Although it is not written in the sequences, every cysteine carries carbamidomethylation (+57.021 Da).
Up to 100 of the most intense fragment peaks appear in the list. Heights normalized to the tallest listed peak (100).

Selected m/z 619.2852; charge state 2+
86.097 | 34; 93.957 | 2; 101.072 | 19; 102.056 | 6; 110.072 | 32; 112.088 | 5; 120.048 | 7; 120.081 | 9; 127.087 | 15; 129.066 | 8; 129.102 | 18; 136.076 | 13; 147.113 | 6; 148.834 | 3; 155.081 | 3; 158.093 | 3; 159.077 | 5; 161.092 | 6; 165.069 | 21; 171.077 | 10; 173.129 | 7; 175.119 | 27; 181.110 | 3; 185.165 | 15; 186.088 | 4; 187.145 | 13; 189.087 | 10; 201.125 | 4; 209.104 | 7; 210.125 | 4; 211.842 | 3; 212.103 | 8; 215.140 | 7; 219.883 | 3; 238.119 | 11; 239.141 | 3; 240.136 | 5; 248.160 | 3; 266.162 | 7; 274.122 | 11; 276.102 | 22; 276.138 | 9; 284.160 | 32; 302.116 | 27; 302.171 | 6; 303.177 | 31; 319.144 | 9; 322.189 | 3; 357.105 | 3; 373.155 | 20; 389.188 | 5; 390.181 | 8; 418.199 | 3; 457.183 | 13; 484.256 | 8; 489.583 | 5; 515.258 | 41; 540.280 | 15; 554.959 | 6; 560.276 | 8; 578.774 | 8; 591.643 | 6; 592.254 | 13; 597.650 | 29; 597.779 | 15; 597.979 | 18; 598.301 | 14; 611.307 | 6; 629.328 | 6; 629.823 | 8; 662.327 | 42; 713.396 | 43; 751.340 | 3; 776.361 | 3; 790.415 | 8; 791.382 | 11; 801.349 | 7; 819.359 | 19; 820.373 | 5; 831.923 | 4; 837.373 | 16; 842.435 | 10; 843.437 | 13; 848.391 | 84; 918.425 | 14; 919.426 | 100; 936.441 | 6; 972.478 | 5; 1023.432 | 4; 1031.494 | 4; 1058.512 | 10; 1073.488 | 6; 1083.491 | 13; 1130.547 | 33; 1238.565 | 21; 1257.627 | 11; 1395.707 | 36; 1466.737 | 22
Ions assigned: 175.119 is y1 +R, 303.177 is y3 +GA, 418.199 is y4 +D, 515.258 is y5 +P, 662.327 is y6 +F, 791.382 is y7 +E, 848.391 is y8 +G, 919.426 is y9 +A, 319.144 is b2 +M[Oxidation]K[Carbamyl], 390.181 is b3 +A, 820.373 is b7, 158.093 is y1-17, 1073.488 is y10-17, 302.116 is b2-17, 373.155 is b3-17, 120.048 is a1, 102.056 is imm. E, 112.088 is imm. R-17, 120.081 is imm. F
Top hit: M[Oxidation]K[Carbamyl]AGEFPDGAR - 85%; or other - 15%
Modified residues: oxidation on M1 and carbamylation on K2
Formula: C51H80N16O18S
Theoretical neutral mass: 1236.5557 Da
Intensity explained: 33%
Species: Pseudomonas aeruginosa
Order taken from the database: M1-K2, G9-A10

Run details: Organism: Pseudomonas aeruginosa BWHPSA046. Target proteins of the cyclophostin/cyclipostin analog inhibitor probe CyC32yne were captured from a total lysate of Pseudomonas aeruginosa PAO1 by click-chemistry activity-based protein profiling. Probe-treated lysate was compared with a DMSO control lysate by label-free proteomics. Recorded for this sample: strain: PAO1; material: total cell lysate; extract: streptavidin enrichment of desthiobiotin-clicked proteins. Digestion was done with trypsin. The spectra were recorded on Q Exactive Plus. Fragments with a clear isotope pattern were recalculated as singly charged ions.